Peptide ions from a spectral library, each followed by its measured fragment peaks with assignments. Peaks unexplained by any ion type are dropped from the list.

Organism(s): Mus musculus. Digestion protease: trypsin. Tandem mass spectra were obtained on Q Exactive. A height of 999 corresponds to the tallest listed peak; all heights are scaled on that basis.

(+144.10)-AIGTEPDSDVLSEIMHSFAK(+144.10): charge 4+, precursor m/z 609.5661
1030.478/346 <b9>;
864.461/525 <y6>;
733.414/622 <y5>;
653.848/320 <y10^2>;
616.339/910 <b5>;
598.329/202 <b5-H2O>;
597.309/299 <y9^2>;
596.354/840 <y4>;
509.320/315 <y3>;
487.300/277 <b4>;
469.289/501 <b4-H2O>;
415.146/356 <internal-PDSD>;
386.251/236 <b3>;
367.210/303 <y5^2>;
362.252/238 <y2>;
330.166/222 <internal-LSE>;
329.230/196 <b2>;
312.155/248 <internal-LSE-H2O>;
291.215/999 <y1>;
216.146/252 <b1>;
145.109/391 <cleaved tag>;
120.081/931 <Imm-F>;
110.071/459 <Imm-H>
P(correct): 99%

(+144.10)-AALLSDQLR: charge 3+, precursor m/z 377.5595
618.321/225 <y5>;
531.288/144 <y4>;
416.261/323 <y3>;
400.267/546 <b3>;
399.234/145 <y3-NH3>;
372.272/349 <a3>;
288.203/123 <y2>;
287.183/631 <b2>;
271.176/70 <y2-NH3>;
259.187/107 <a2>;
216.145/217 <b1>;
188.151/68 <a1>;
175.119/999 <y1>;
158.092/473 <y1-NH3>;
145.108/816 <cleaved tag>;
112.087/82 <Imm-R-NH3>;
101.071/71 <Imm-Q>
P(correct): 99%

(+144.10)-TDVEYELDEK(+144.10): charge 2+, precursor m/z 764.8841
940.479/140 <y6>;
777.416/71 <y5>;
752.357/146 <b5>;
648.368/173 <y4>;
589.295/264 <b4>;
535.285/215 <y3>;
460.251/251 <b3>;
432.259/83 <a3>;
420.257/642 <y2>;
402.247/311 <y2-H2O>;
361.184/826 <b2>;
291.214/851 <y1>;
246.157/240 <b1>;
218.162/126 <a1>;
145.108/999 <cleaved tag>;
136.076/290 <Imm-Y>
P(correct): 99%

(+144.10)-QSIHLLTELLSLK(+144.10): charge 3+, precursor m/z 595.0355
947.586/179 <y7>;
846.543/109 <y6>;
723.427/189 <b5>;
717.499/240 <y5>;
610.343/673 <b4>;
604.415/473 <y4>;
582.345/166 <a4>;
533.804/251 <b8^2>;
524.799/141 <b8-H2O^2>;
491.331/669 <y3>;
473.284/494 <b3>;
460.278/474 <b7-H2O^2>;
418.760/206 <b6^2>;
404.298/305 <y2>;
362.217/607 <b5^2>;
344.181/96 <internal-LTE>;
305.675/863 <b4^2>;
291.215/999 <y1>;
231.097/132 <internal-TE>;
215.139/115 <internal-LT>;
201.123/132 <internal-SI>;
197.128/101 <internal-LT-H2O>;
145.108/362 <cleaved tag>;
110.071/463 <Imm-H>;
102.055/123 <Imm-E>;
101.071/97 <Imm-Q>
P(correct): 99%

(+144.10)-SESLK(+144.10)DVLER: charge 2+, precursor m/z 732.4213
1289.715/69 <b9>;
1232.694/123 <y9>;
1103.651/139 <y8>;
1047.586/82 <b7>;
948.524/349 <b6>;
903.544/89 <y6>;
833.495/102 <b5>;
723.414/163 <precursor-H2O^2>;
645.366/72 <b9^2>;
631.340/101 <y5>;
552.330/125 <y8^2>;
543.327/91 <y8-H2O^2>;
524.298/124 <b7^2>;
516.314/547 <y4>;
474.765/343 <b6^2>;
448.214/96 <b3>;
232.140/256 <b1>;
175.119/999 <y1>;
158.092/274 <y1-NH3>;
145.109/521 <cleaved tag>;
112.087/102 <Imm-R-NH3>
P(correct): 99%